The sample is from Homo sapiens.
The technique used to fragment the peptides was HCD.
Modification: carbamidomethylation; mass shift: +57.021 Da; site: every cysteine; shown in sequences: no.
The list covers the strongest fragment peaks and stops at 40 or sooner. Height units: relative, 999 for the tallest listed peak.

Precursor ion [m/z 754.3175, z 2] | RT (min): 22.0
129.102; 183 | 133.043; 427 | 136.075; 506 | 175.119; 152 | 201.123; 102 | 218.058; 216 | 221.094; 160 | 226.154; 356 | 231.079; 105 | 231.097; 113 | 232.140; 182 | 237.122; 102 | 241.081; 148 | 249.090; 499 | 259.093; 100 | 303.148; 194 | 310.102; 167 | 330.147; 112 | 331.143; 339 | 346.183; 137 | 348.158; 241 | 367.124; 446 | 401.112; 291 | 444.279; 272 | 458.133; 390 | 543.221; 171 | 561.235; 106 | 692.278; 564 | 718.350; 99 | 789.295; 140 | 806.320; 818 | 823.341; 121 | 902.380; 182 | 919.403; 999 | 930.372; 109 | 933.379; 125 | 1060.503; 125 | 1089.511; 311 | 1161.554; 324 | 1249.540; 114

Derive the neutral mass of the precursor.
1506.620 Da, where the mass equals 2 times (m/z − 1.00728).

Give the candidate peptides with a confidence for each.
EECGILNGCENGR (prob. 99%)

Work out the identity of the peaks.
919.403 is y8; 806.320 is y7; 692.278 is y6; 133.043 is imm. C(cam); 458.133 is b4-H2O; 331.143 is CGI internal; 1089.511 is y10; 401.112 is b3-H2O; 218.058 is CG internal; 902.380 is y8-NH3; 232.140 is y2; 175.119 is y1; 241.081 is b2-H2O; 789.295 is y7-NH3; 346.183 is y3; 1249.540 is y11; 231.097 is a2; 259.093 is b2

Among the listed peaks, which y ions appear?
y1, y2, y3, y6, y7, y8, y10 and y11.